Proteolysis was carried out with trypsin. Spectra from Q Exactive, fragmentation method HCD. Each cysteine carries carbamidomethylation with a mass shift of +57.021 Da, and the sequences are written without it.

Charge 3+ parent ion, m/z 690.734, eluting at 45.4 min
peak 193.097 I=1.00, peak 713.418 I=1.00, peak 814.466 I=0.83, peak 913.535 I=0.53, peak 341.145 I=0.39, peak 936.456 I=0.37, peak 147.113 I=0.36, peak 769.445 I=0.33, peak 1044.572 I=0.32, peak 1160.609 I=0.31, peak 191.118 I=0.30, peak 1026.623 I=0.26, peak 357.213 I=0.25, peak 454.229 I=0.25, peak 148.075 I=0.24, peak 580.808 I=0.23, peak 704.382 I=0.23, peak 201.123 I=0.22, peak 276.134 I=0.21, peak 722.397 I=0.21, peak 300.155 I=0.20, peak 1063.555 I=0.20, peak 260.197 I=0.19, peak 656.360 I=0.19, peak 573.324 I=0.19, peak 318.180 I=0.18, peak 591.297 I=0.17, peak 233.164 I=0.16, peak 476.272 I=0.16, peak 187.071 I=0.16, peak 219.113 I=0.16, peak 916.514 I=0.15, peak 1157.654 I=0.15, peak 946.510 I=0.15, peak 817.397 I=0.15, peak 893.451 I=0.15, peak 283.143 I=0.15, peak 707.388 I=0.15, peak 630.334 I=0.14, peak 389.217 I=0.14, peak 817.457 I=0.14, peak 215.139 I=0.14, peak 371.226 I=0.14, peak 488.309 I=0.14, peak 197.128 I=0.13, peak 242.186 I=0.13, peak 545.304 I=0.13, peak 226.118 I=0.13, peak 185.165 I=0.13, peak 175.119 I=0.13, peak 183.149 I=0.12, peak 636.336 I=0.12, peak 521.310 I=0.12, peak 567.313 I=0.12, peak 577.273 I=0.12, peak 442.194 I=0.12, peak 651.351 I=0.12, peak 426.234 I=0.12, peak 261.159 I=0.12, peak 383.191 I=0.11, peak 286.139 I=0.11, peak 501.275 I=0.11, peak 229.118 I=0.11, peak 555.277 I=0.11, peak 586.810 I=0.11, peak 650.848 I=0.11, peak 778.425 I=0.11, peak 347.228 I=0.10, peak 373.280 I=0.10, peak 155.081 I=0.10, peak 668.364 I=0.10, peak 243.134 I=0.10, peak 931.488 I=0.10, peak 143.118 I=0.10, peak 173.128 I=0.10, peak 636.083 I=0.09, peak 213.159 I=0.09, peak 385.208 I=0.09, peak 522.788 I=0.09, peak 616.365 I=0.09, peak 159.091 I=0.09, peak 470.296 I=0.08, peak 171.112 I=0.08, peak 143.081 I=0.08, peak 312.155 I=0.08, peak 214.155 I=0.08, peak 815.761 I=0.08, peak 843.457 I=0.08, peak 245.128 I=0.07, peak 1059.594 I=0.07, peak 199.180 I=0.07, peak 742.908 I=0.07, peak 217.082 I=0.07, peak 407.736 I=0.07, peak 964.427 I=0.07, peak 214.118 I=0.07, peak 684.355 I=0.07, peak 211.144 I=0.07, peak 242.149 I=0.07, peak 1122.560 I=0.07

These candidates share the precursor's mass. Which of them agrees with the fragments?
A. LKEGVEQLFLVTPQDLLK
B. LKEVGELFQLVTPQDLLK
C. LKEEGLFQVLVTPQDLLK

It is B, LKEVGELFQLVTPQDLLK.

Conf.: 99%
Fragment ions: 713.418 [y6] | 814.466 [y7] | 913.535 [y8] | 341.145 [int PQD] | 147.113 [y1] | 769.445 [b7] | 1044.572 [b9] | 1026.623 [y9] | 357.213 [y6^2] | 454.229 [int PQDL] | 300.155 [int GEL] | 260.197 [y2] | 656.360 [b6] | 916.514 [b8] | 1157.654 [b10] | 389.217 [int LFQ] | 371.226 [b3] | 488.309 [y4] | 242.186 [b2] | 567.313 [int PQDLL] | 442.194 [int TPQD] | 426.234 [int VTPQ] | 286.139 [int EVG] | 373.280 [y3] | 522.788 [b9^2] | 616.365 [y5] | 470.296 [b4] | 407.736 [y7^2]